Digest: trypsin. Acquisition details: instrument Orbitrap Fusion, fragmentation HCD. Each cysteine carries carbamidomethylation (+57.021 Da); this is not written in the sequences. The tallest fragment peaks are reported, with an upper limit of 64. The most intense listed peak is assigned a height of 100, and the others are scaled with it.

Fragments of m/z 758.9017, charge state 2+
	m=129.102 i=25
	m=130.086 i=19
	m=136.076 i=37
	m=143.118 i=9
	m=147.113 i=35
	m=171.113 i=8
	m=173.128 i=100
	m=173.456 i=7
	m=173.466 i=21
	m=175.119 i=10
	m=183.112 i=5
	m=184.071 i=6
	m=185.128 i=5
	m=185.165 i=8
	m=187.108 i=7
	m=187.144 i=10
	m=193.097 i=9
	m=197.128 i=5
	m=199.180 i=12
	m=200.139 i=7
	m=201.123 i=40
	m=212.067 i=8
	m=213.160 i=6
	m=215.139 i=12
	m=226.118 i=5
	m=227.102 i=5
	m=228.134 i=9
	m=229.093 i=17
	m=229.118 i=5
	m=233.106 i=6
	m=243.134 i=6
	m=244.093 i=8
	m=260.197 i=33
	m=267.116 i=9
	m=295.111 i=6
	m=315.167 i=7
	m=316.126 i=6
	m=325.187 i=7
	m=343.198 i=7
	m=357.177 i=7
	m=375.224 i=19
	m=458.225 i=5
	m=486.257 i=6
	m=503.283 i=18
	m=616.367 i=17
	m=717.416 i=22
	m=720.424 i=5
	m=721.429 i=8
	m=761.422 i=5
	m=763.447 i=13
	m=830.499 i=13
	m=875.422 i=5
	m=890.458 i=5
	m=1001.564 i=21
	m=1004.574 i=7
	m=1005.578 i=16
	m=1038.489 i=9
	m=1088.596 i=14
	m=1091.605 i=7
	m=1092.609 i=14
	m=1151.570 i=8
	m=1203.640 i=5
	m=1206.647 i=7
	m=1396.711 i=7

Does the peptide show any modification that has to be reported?
No reportable modification.

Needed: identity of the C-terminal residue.
The residue is lysine (K).

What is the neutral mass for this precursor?
1515.789 Da, which is the difference m/z − 1.00728 multiplied by 2.

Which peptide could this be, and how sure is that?
SLNNSGNLTLQDIK [0.99]

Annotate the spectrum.
- y1-H2O+, 129.102
- y1-NH3+, 130.086
- y1+, 147.113
- a2+, 173.128
- b2-H2O+, 183.112
- internal LT-CO, 187.144
- internal LT-H2O, 197.128
- internal LN-CO, 200.139
- b2+, 201.123
- internal LT, 215.139
- internal LN, 228.134
- internal NN, 229.093
- internal DI, 229.118
- internal QD, 244.093
- y2+, 260.197
- b3+, 315.167
- internal NNS, 316.126
- internal TLQ-H2O, 325.187
- internal TLQ, 343.198
- internal LQD, 357.177
- y3+, 375.224
- internal TLQD, 458.225
- y4-NH3+, 486.257
- y4+, 503.283
- y5+, 616.367
- y6+, 717.416
- y7+, 830.499
- y9+, 1001.564
- y10+, 1088.596

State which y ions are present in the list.
y1, y2, y3, y4, y5, y6, y7, y9 and y10.

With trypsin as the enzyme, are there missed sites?
No missed sites.

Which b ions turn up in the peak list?
b2 and b3.